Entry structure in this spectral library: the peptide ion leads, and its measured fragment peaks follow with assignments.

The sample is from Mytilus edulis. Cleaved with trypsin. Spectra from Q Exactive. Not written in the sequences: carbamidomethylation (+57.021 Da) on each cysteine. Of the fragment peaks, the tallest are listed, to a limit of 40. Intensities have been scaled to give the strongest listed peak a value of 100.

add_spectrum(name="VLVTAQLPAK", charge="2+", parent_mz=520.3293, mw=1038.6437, mz=np.array([72.081,74.061,84.045,84.081,86.097,101.071,102.055,110.071,113.071,120.080,129.102,130.086,136.075,147.112,169.097,173.128,175.118,185.164,199.108,200.103,201.123,213.159,218.149,297.193,299.061,300.062,301.150,315.202,400.219,414.233,428.287,431.235,513.301,546.265,556.347,617.305,627.382,728.428,764.367,827.500]), relInt=np.array([73,7,10,39,98,14,8,16,6,23,43,12,19,23,5,7,10,100,6,6,11,64,7,5,5,6,13,76,8,8,10,5,5,5,7,5,17,49,7,44]), label=["immonium V","immonium T","immonium Q-17","immonium K-17","immonium L/I","immonium Q","","","","","y1-18","y1-17","","y1","PA internal","","","a2","","AQ internal","y2-17","b2","y2","y3-18","","","TAQ internal","y3","VTAQ internal","TAQL internal","y4","","","","y5","","y6","y7","","y8"])
Probability: 99%